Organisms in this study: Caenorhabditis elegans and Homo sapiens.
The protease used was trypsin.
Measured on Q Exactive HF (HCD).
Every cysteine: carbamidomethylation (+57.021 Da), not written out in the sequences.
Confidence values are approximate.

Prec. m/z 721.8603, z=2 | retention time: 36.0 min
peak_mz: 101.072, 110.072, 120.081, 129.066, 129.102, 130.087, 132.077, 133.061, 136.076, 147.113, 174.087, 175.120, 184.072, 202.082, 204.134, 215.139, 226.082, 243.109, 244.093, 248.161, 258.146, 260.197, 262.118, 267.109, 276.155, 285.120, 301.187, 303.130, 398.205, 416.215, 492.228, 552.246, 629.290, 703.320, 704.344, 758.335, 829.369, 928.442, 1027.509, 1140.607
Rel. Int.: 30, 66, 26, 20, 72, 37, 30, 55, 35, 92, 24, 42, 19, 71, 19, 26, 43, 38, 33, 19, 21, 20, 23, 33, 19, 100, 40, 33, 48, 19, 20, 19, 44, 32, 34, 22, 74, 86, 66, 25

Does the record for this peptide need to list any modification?
Modifications to report: none.

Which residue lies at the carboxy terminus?
It is lysine (K).

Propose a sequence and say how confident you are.
NSTLVVAEHDETK 0.99

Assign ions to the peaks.
147.113: y_1; 248.161: y_2; 492.228: y_4; 629.290: y_5; 758.335: y_6; 829.369: y_7; 928.442: y_8; 1027.509: y_9; 202.082: b_2; 303.130: b_3; 416.215: b_4; 129.102: y_1-H2O; 130.087: y_1-NH3; 184.072: b_2-H2O; 285.120: b_3-H2O; 398.205: b_4-H2O; 174.087: a_2; 215.139: internal TL; 267.109: internal EH; 110.072: immonium H

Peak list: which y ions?
y1, y2, y4, y5, y6, y7, y8 and y9.

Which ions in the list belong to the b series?
b2, b3 and b4.

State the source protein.
Probable electron transfer flavoprotein subunit alpha, mitochondrial (F27D4.1, Q93615, Caenorhabditis elegans), residues 21 to 33.

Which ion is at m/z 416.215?
The identity of the m/z 416.215 peak is b_4: the first 4 residues (NSTL), charge 1+.